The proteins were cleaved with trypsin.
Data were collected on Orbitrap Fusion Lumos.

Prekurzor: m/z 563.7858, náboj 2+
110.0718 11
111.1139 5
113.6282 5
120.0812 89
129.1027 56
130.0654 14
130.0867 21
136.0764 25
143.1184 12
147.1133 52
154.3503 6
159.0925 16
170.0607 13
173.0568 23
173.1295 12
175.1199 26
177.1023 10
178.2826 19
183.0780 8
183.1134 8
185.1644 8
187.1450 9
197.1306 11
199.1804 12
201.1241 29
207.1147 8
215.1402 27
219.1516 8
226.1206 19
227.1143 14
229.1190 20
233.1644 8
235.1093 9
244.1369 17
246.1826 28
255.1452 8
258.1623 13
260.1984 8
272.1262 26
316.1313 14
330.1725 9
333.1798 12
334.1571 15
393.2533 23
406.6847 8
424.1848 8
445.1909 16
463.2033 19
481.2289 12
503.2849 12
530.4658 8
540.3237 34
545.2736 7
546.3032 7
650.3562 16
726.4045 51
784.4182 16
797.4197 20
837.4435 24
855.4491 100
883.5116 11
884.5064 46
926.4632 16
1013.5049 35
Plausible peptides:
  DGVEWFFVK [99%]
Modified residues: none; Chemical formula: C56H75N11O14; Precursor mass error: +6.7 ppm; Share of listed intensity explained: 47%; Bond coverage: 7 of 8; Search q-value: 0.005; Neutral mass: 1125.557 Da
Marked peaks: 120.0812: F immonium; 129.1027: y1-H2O; 130.0867: y1-NH3; 147.1133: y1; 159.0925: W immonium; 173.0568: b2; 246.1826: y2; 272.1262: b3; 393.2533: y3; 445.1909: int. EWF-H2O; 463.2033: int. EWF; 481.2289: int. WFF; 540.3237: y4; 726.4045: y5; 837.4435: y6-H2O; 855.4491: y6